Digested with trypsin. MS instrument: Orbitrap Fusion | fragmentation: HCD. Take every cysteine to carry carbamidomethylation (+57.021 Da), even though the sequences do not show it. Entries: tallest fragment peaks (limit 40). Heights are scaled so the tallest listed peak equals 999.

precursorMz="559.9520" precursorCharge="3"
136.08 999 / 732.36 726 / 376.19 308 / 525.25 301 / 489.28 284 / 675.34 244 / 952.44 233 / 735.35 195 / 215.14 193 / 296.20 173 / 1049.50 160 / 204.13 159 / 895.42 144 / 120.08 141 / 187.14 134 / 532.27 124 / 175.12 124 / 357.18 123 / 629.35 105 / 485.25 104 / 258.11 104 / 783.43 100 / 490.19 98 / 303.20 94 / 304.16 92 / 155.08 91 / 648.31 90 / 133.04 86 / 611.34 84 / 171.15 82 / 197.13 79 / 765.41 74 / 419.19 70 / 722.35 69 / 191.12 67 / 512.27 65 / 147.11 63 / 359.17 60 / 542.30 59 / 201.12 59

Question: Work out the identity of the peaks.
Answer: 175.12: y1, 376.19: y3, 489.28: y4, 675.34: y6, 732.36: y7, 895.42: y8, 952.44: y9, 1049.50: y10, 525.25: y10^2, 215.14: b2, 629.35: b6, 783.43: b8, 359.17: y3-NH3, 197.13: b2-H2O, 296.20: b3-H2O, 611.34: b6-H2O, 765.41: b8-H2O, 187.14: a2, 155.08: int. PG, 201.12: int. TV, 357.18: int. GDAI, 419.19: int. TPGY, 490.19: int. PGYGD, 136.08: immonium Y

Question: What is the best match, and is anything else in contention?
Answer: LTVVDTPGYGDAINSR
ID confidence: 0.99

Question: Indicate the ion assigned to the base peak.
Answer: The ion at m/z 136.08 is immonium Y, corresponding to the immonium ion of tyrosine.

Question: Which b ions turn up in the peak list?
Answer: b2, b6 and b8.

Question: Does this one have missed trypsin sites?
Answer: None were missed.